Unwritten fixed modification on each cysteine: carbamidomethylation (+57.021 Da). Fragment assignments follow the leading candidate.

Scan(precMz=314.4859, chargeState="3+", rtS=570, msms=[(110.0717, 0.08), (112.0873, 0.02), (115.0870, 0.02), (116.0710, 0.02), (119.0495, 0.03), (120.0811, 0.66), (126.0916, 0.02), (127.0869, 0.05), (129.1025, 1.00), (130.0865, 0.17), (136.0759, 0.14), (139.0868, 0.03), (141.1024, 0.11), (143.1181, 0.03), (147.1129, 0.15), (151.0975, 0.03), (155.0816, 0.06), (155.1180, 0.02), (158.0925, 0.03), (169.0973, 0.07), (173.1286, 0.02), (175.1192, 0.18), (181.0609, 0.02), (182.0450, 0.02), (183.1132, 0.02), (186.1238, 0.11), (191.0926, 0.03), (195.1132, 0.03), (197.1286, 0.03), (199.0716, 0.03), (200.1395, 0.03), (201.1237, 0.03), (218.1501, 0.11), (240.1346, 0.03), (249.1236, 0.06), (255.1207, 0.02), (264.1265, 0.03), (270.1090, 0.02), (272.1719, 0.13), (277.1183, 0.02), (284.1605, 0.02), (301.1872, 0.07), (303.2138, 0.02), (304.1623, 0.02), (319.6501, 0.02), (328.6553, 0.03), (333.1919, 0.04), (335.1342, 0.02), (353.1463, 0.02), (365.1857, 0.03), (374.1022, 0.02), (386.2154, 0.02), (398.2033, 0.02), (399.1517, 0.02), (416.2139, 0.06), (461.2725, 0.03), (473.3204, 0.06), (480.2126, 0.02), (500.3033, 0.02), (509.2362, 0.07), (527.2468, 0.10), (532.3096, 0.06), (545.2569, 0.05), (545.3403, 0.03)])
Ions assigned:
| m/z | ion |
|---|---|
| 147.1129 | y1 |
| 218.1501 | y2 |
| 365.1857 | y3 |
| 480.2126 | y4 |
| 186.1238 | b2 |
| 333.1919 | b3 |
| 129.1025 | y1-H2O |
| 130.0865 | y1-NH3 |
| 200.1395 | y2-H2O |
| 201.1237 | y2-NH3 |
| 301.1872 | y3-CH4SO |
| 416.2139 | y4-CH4SO |
| 545.2569 | y5-CH4SO |
| 169.0973 | b2-NH3 |
| 158.0925 | b3-H2O^2 |
| 120.0811 | imm(F) |
Peptide: GKFEDM(+15.99)AK
Probability: 99%
Other possibilities: none
Modifications: oxidation on M6 | Formula: C40H64N10O14S | Calculated monoisotopic mass: 940.4324 Da | Error: +3.7 ppm | Backbone bonds with an ion: 6 of 7 | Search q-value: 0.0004 | Observed mass: 940.436 Da

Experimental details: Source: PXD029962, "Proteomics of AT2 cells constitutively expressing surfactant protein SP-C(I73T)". Origin (species): Mus musculus. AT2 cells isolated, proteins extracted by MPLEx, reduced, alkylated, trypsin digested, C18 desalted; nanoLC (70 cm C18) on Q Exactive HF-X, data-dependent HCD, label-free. Sample conditions: strain: C57BL/6J; material: isolated lung alveolar type 2 cells; genotype: Sftpc I73T knock-in (I73T/CreERT). The proteins had been digested by trypsin. Fragmentation was carried out by HCD.